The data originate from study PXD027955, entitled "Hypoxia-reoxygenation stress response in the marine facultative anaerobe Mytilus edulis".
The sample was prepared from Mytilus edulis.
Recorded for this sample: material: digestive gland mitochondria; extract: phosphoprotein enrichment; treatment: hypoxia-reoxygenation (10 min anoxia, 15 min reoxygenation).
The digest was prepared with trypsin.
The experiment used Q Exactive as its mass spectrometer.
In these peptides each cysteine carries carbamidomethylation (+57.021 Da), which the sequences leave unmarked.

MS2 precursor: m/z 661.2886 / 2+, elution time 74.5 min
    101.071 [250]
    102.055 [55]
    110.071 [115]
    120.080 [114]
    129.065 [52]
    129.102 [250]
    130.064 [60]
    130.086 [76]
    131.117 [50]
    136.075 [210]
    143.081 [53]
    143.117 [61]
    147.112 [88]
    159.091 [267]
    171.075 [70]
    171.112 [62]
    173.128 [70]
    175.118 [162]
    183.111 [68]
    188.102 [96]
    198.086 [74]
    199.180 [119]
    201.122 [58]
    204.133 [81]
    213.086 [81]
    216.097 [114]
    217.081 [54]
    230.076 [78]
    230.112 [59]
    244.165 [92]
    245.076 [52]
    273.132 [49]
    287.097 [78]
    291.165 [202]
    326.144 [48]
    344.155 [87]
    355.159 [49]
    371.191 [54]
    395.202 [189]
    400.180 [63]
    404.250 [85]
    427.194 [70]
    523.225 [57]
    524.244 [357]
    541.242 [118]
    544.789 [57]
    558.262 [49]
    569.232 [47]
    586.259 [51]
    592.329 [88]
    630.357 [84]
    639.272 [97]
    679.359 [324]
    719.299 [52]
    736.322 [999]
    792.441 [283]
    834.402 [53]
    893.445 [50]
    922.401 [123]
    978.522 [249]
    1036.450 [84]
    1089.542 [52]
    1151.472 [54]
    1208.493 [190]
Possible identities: {"IGDNWPDEGYR": "90%"}
Modifications: none; Calculated mass: 1320.5735 Da; Error: -8.2 ppm; Intensity explained: 46%; Backbone bonds with an ion: 9 of 10; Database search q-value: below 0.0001; Precursor neutral mass: 1320.563 Da
Assignments: imm(E) (102.055), imm(Y) (136.075), a2+ (143.117), imm(W) (159.091), b2+ (171.112), y1+ (175.118), internal PD (213.086), internal DE-CO (217.081), internal DN (230.076), internal DE (245.076), internal GDN (287.097), y3+ (395.202), b4+ (400.180), y4+ (524.244), a5+ (558.262), b5-NH3+ (569.232), b5+ (586.259), y5+ (639.272), y6-NH3+ (719.299), y6+ (736.322), y7+ (922.401), y8+ (1036.450), y9+ (1151.472), y10+ (1208.493)